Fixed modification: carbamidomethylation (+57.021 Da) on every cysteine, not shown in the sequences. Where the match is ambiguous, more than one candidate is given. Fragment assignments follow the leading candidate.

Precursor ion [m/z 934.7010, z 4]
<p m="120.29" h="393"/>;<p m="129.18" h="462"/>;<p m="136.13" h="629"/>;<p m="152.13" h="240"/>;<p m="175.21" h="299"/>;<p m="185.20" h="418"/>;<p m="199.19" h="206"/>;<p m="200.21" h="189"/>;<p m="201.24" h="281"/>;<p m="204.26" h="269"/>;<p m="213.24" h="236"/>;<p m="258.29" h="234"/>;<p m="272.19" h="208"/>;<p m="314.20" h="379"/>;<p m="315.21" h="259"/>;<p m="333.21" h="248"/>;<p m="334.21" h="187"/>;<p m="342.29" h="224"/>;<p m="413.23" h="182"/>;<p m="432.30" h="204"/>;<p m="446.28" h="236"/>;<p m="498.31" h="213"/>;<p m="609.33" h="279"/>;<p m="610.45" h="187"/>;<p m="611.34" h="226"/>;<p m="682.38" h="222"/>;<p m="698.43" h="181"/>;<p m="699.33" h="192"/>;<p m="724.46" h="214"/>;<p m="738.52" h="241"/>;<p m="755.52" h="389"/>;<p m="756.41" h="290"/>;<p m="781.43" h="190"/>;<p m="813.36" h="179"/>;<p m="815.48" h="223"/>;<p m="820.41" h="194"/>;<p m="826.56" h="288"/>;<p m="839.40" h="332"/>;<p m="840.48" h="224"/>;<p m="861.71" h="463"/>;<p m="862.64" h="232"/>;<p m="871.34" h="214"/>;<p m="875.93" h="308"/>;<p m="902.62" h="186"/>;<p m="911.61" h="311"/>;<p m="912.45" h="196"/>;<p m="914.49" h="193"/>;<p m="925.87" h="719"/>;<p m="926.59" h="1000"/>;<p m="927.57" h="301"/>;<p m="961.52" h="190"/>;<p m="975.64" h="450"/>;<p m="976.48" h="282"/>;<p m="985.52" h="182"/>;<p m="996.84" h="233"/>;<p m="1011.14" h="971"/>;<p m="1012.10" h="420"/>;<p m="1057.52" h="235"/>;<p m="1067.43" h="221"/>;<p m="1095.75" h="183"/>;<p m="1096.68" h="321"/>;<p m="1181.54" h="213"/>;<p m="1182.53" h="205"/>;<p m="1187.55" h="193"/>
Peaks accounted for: 204.26 (y2), 333.21 (y3), 446.28 (y4), 609.33 (y5), 724.46 (y6), 839.40 (y7), 1067.43 (y9), 826.56 (b8), 755.52 (b14 2+), 861.71 (b16 2+), 925.87 (b17 2+), 975.64 (b18 2+), 1011.14 (b19 2+), 129.18 (y1-H2O), 136.13 (imm. Y), 840.48 (y7 M+1)
Peptide candidates: {"KAPTADLEDDRPSLPDEVALGVTYDN[Deamidated]IDDYLEGK": 0.50, "KAPTADLEDDRPSLPDEVALGVTYDNIDDYLEGK as its M+1 isotope": 0.35}
Neutral mass: 3734.775 Da

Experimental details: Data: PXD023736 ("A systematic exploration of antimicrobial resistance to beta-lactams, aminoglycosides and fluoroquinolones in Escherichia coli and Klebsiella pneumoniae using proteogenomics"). The sample was sourced from Escherichia coli. Conditions of this sample: material: cell pellet; medium: Mueller-Hinton II broth; time: overnight culture. Protein cleavage by trypsin. The instrument in this experiment was Orbitrap Fusion Lumos; ions were fragmented by HCD. Fragment masses are of low resolution, good to about 0.5 m/z.